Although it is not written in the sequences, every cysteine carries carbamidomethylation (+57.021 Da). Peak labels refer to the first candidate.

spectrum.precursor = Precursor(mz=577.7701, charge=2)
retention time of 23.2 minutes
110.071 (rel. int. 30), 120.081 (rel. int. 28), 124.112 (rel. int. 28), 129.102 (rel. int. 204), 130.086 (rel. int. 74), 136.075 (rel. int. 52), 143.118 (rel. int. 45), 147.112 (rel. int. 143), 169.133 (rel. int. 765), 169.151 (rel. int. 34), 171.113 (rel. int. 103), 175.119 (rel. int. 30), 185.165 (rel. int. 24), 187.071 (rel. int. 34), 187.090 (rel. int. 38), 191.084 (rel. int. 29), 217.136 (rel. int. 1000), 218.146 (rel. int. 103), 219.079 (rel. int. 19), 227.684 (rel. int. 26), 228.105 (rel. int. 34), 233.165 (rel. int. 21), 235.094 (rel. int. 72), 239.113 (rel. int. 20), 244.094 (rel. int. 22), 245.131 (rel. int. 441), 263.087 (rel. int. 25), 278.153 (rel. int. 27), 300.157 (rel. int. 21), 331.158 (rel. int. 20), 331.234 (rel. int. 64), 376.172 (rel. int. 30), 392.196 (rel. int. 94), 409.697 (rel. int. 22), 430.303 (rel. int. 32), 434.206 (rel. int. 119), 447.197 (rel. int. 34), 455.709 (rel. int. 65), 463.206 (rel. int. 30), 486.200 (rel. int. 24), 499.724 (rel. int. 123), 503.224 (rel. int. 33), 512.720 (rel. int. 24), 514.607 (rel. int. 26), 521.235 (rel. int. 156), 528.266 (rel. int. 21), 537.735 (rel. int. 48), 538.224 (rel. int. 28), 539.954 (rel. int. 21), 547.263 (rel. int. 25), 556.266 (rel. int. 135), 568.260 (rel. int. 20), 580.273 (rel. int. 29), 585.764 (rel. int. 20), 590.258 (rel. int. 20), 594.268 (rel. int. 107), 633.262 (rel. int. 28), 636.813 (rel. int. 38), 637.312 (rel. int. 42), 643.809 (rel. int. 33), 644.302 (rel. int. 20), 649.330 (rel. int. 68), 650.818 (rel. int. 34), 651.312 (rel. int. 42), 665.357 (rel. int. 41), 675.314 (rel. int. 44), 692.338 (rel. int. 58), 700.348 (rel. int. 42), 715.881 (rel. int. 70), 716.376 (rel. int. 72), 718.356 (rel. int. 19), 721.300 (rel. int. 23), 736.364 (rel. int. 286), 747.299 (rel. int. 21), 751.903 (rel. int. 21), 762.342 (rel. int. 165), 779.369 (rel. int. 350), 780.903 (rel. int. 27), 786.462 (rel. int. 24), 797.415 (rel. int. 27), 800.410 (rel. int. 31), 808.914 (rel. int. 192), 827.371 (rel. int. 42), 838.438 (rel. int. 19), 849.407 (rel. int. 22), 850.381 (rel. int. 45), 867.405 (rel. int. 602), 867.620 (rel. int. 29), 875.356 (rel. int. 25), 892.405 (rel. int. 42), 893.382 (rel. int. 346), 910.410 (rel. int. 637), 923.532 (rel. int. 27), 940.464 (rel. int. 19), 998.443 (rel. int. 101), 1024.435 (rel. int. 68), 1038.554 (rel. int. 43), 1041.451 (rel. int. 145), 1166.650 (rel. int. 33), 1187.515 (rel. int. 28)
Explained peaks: [(147.112, "y1 +K"), (278.153, "y2 +M"), (392.196, "y3 +N"), (521.235, "y4 +E"), (692.338, "y5 +K[Carbamyl]"), (779.369, "y6 +S"), (910.410, "y7 +M"), (455.709, "y7^2+"), (1041.451, "y8 +M"), (245.131, "b2 +LM"), (376.172, "b3 +M"), (463.206, "b4 +S"), (129.102, "y1-H2O"), (130.086, "y1-NH3"), (503.224, "y4-H2O"), (675.314, "y5-NH3"), (762.342, "y6-NH3"), (892.405, "y7-H2O"), (893.382, "y7-NH3"), (447.197, "y7-NH3^2+"), (512.720, "y8-NH3^2+"), (217.136, "a2"), (191.084, "int MS-CO"), (219.079, "int MS"), (235.094, "int MM-CO"), (244.094, "int EN"), (263.087, "int MM")]
First choice: LMMSK[Carbamyl]ENMK
Est. probability: 90%
Mods: carbamylation on K5
Monoisotopic mass: 1153.5294 Da
Share of listed intensity explained: 48%
Precursor neutral mass: 1153.526 Da

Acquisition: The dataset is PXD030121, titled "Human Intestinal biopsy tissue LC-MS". The sample comes from Homo sapiens. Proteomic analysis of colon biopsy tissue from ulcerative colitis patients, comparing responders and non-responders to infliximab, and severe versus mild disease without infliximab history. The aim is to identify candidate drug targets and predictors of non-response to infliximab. Sample details: material: colon biopsy tissue; clinical group: severe ulcerative colitis; treatment: none (no infliximab history). The proteins underwent trypsin digestion. The peptide ions were fragmented by HCD; the mass spectrometer was Orbitrap Exploris 480.